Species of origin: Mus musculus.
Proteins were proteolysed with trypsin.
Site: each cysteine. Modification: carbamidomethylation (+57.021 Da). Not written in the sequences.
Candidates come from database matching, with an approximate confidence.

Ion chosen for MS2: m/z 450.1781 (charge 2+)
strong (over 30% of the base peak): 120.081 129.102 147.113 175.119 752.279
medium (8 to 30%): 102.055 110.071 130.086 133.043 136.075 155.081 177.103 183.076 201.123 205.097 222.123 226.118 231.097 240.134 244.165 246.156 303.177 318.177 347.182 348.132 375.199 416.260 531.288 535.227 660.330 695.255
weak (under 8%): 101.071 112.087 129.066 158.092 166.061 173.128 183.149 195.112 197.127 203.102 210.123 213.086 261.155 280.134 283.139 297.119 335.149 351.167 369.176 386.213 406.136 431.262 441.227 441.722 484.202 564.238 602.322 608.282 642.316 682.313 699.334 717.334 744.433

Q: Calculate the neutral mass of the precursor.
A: Neutral mass: 898.342 Da; formula: (m/z − 1.00728) × 2.

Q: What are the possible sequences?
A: FGCCEAR
Certainty: confident

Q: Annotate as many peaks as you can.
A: 175.12 [y1] | 246.16 [y2] | 375.20 [y3] | 535.23 [y4] | 695.26 [y5] | 348.13 [y5^2] | 752.28 [y6] | 205.10 [b2] | 158.09 [y1-17] | 177.10 [a2] | 102.06 [imm E] | 112.09 [imm R-17] | 120.08 [imm F] | 133.04 [imm C(cam)]

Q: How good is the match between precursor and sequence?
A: Theoretical m/z = 450.1786, thus error = -1.0 ppm.